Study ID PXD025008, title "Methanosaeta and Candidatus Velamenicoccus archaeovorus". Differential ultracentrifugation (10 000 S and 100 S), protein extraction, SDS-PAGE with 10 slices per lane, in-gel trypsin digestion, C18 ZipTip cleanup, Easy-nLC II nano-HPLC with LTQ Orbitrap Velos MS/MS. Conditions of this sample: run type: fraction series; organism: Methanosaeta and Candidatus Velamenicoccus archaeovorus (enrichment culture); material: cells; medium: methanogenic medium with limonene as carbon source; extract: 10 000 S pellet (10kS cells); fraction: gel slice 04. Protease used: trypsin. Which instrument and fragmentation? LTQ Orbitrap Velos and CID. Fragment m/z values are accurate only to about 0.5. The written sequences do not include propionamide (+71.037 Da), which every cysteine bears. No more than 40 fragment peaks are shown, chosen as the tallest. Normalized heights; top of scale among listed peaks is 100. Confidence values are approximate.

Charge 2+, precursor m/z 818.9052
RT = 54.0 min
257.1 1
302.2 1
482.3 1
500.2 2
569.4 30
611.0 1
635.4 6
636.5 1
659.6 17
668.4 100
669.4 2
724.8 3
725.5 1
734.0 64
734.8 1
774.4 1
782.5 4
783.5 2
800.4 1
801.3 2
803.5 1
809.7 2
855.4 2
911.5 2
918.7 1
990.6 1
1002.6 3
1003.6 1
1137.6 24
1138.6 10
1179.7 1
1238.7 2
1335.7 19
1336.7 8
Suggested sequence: AVMPTPEEFPYTVR - 99%
Modified residues: none
Formula: C75H113N17O22S
Calculated monoisotopic mass: 1635.7967 Da
Backbone bonds with an ion: 6 of 13
Measured neutral mass: 1635.796 Da
Ions assigned:
y5 635.4
y6 782.5
y7 911.5
y9 1137.6
y11 1335.7
y11^2 668.4
y12^2 734.0
b3 302.2
b5 500.2
b8 855.4
b9 1002.6
y11-H2O^2 659.6
y12-H2O^2 724.8
b5-H2O 482.3
a6 or y9^2 569.4
y5 isotope 636.5
y6 isotope 783.5
b9 isotope 1003.6
y9 isotope 1138.6
y11 isotope 1336.7